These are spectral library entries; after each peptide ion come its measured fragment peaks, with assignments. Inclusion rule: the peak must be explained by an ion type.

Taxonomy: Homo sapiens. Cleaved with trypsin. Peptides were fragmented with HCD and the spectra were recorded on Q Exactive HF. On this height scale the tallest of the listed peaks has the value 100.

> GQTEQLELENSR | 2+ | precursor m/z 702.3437
m/z 169.060 I 37 = b2-NH3
m/z 175.119 I 37 = y1
m/z 186.087 I 77 = b2
m/z 203.103 I 16 = int. TE-CO
m/z 213.086 I 22 = int. TE-H2O
m/z 231.097 I 19 = int. TE
m/z 243.132 I 13 = int. LE
m/z 269.123 I 19 = b3-H2O
m/z 270.107 I 12 = b3-NH3
m/z 287.134 I 21 = b3
m/z 376.193 I 33 = y3
m/z 398.167 I 13 = b4-H2O
m/z 505.233 I 40 = y4
m/z 618.319 I 64 = y5
m/z 747.358 I 100 = y6
m/z 860.445 I 89 = y7
m/z 970.495 I 13 = y8-H2O
m/z 971.485 I 38 = y8-NH3
m/z 988.502 I 61 = y8
m/z 1099.537 I 12 = y9-H2O
m/z 1117.552 I 39 = y9
m/z 1218.594 I 44 = y10
Chance of being right: 0.99

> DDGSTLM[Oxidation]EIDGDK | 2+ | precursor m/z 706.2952
m/z 147.113 I 38 = y1
m/z 203.066 I 40 = a2
m/z 231.061 I 100 = b2
m/z 288.082 I 59 = b3
m/z 319.160 I 73 = y3
m/z 390.167 I 21 = int. LM[Oxidation]E
m/z 434.187 I 77 = y4
m/z 547.274 I 44 = y5
m/z 676.320 I 61 = y6
m/z 759.349 I 83 = y7-CH4SO
m/z 823.348 I 65 = y7
m/z 872.437 I 47 = y8-CH4SO
m/z 936.430 I 36 = y8
m/z 973.477 I 50 = y9-CH4SO
m/z 1037.479 I 25 = y9
m/z 1117.529 I 21 = y11-CH4SO
Chance of being right: 0.90

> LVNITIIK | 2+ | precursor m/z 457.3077
m/z 147.113 I 27 = y1
m/z 185.165 I 100 = a2
m/z 213.159 I 22 = b2
m/z 260.197 I 30 = y2
m/z 311.172 I 55 = int. NIT-H2O
m/z 327.201 I 9 = b3
m/z 329.185 I 17 = int. NIT
m/z 373.280 I 9 = y3
m/z 474.329 I 20 = y4
m/z 701.457 I 34 = y6
m/z 800.529 I 8 = y7
Chance of being right: 0.85
Next best: IVNITILK (0.15)

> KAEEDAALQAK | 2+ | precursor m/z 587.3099
m/z 147.113 I 71 = y1
m/z 182.128 I 21 = b2-H2O
m/z 183.113 I 24 = b2-NH3
m/z 200.139 I 44 = b2
m/z 218.151 I 95 = y2
m/z 258.106 I 19 = int. DAA
m/z 328.198 I 44 = y3-H2O
m/z 329.182 I 71 = b3
m/z 346.209 I 41 = y3
m/z 459.293 I 33 = y4
m/z 530.329 I 23 = y5
m/z 601.368 I 36 = y6
m/z 644.289 I 26 = b6
m/z 715.324 I 100 = b7
m/z 810.404 I 18 = b8-H2O
m/z 828.401 I 65 = b8
m/z 845.433 I 39 = y8
m/z 957.455 I 22 = y9-NH3
m/z 1045.518 I 86 = y10
Chance of being right: 0.99

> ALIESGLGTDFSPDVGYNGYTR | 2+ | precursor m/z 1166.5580
m/z 157.133 I 17 = a2
m/z 175.119 I 13 = y1
m/z 185.128 I 38 = b2
m/z 243.133 I 20 = int. IE
m/z 274.103 I 7 = int. ESG
m/z 276.166 I 9 = y2
m/z 298.212 I 20 = b3
m/z 329.181 I 9 = int. GLGT
m/z 330.164 I 8 = int. IES
m/z 369.176 I 11 = int. PDVG
m/z 387.186 I 8 = int. IESG
m/z 496.251 I 17 = y4
m/z 553.298 I 11 = b6-H2O
m/z 571.310 I 17 = b6
m/z 610.295 I 21 = y5
m/z 773.359 I 11 = y6
m/z 830.378 I 61 = y7
m/z 929.447 I 95 = y8
m/z 1044.474 I 10 = y9
m/z 1124.503 I 8 = y10-NH3
m/z 1141.527 I 100 = y10
m/z 1228.559 I 55 = y11
m/z 1375.628 I 56 = y12
m/z 1490.656 I 31 = y13
m/z 1591.704 I 21 = y14
m/z 1630.715 I 10 = y15-H2O
m/z 1631.707 I 12 = y15-NH3
m/z 1648.724 I 70 = y15
m/z 1761.808 I 12 = y16
m/z 1818.841 I 20 = y17
m/z 1905.874 I 18 = y18
Chance of being right: 0.99